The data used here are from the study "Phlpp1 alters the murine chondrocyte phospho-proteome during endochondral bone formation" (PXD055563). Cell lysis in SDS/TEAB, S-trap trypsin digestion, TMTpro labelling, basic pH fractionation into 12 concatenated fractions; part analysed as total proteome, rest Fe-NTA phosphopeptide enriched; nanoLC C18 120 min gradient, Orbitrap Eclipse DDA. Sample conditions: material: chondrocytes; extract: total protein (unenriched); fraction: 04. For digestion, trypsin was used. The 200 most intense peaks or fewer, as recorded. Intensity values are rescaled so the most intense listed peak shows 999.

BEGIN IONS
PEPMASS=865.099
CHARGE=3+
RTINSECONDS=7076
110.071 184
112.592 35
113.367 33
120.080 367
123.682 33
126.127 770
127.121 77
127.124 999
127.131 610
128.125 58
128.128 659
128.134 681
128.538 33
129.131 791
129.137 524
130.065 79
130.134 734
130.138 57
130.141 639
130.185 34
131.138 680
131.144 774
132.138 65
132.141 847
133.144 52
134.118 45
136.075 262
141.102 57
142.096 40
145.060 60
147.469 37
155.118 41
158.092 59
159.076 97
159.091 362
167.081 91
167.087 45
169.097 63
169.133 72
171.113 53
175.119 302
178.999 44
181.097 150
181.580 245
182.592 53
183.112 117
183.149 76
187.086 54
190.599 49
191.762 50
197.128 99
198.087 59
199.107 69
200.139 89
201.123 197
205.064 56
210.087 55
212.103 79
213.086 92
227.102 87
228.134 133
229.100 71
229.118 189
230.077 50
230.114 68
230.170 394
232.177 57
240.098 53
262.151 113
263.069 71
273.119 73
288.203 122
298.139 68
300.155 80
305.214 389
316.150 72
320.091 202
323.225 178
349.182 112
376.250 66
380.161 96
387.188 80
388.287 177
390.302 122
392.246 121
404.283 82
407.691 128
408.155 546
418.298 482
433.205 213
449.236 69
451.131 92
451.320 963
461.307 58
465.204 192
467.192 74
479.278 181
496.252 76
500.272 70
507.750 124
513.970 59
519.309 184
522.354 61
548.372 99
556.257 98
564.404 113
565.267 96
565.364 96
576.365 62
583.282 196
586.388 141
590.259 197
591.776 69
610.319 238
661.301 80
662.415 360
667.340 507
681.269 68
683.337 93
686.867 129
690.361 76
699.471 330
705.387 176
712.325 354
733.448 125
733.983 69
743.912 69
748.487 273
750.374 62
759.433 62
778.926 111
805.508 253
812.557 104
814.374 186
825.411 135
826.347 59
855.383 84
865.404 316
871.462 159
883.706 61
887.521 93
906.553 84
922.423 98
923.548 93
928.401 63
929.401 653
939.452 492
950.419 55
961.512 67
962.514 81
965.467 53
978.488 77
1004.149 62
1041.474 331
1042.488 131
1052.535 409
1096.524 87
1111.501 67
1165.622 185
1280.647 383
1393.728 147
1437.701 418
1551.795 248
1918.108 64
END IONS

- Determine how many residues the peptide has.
  It contains 21 residues.

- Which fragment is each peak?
  y1 +R = 175.119, y2 +S = 262.151, y3 +S = 349.182, y4 +F = 496.252, y5 +S = 583.282, y6 +E = 712.325, y7 +I = 825.411, y8 +N = 939.452, y9 +I = 1052.535, y10 +L = 1165.622, y11 +D = 1280.647, y12 +I = 1393.728, y14 +SA = 1551.795, b1 +[TMTpro]-S = 392.246, b2 +S = 479.278, b3 +M = 610.319, b4 +G = 667.340, b5 +M[Oxidation] = 814.374, b6 +D = 929.401, y1-NH3 = 158.092, y5-H2O = 565.267, y8-NH3 = 922.423, b5-CH4SO = 750.374, b6-CH4SO = 865.404, b7-CH4SO = 978.488, b8-H2O = 1111.501, internal-DIS-H2O = 298.139, internal-AID = 300.155, internal-DIS = 316.150, internal-GM[Oxidation]D = 320.091, internal-DISA = 387.188, internal-MGM[Oxidation]D = 451.131, immonium F = 120.080, tag ion = 305.214, reporter = 126.127, reporter = 127.121, reporter = 127.124, reporter = 127.131, reporter = 128.125, reporter = 128.128, reporter = 128.134, reporter = 129.131, reporter = 129.137, reporter = 130.134, reporter = 130.138, reporter = 130.141, reporter = 131.138, reporter = 131.144, reporter = 132.138, reporter = 132.141, reporter = 133.144

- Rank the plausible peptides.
  [TMTpro]-SSMGM[Oxidation]DISAIDLINIESFSSR [very strong, 98%]

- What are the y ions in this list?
  y1, y2, y3, y4, y5, y6, y7, y8, y9, y10, y11, y12 and y14.

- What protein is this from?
  Nucleolar protein 56 (Nop56, Q9D6Z1), residues 250 to 270.